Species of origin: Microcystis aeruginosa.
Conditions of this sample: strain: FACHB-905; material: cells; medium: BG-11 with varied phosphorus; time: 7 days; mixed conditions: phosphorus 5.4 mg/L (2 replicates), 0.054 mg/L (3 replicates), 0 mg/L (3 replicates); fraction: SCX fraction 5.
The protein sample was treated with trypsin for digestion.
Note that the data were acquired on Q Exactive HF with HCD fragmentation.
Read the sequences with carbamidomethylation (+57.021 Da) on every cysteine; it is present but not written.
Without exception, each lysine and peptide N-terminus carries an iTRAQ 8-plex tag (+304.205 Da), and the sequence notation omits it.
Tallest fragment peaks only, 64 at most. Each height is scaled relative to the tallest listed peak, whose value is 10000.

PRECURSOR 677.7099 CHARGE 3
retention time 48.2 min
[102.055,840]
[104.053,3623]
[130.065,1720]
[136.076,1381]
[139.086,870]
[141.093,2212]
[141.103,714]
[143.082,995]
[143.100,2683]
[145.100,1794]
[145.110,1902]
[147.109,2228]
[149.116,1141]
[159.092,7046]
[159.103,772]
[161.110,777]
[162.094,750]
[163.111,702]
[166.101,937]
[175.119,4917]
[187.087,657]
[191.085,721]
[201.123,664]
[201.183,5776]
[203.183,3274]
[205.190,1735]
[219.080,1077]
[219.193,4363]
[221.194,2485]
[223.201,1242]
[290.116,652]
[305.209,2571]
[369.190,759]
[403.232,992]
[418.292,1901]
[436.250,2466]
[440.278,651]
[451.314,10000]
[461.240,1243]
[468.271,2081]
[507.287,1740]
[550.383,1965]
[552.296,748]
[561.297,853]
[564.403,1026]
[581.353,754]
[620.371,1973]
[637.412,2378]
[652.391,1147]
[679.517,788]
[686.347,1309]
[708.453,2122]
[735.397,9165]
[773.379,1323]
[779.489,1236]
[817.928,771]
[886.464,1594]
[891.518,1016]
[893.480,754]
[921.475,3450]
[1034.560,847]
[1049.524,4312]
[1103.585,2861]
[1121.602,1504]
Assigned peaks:
451.314	y1
735.397	b4
159.092	imm(W)
104.053	imm(M)
921.475	b5
1103.585	b7-H2O
305.209	whole tag
436.250	b1
637.412	y3
708.453	y4
620.371	b3
550.383	y2
507.287	b2
779.489	y5
219.080	internal SM
143.082	internal AA
1034.560	b6
893.480	a5
191.085	internal SM-CO
201.123	internal LS
290.116	internal SMA
Call: MALDWLSMAASVK
Estimated probability: 99%
Next best: none in contention
Calculated mass: 2030.1154 Da | Precursor error: -3.7 ppm | Bonds covered: 11 of 12 | Order taken from the database: S7-M8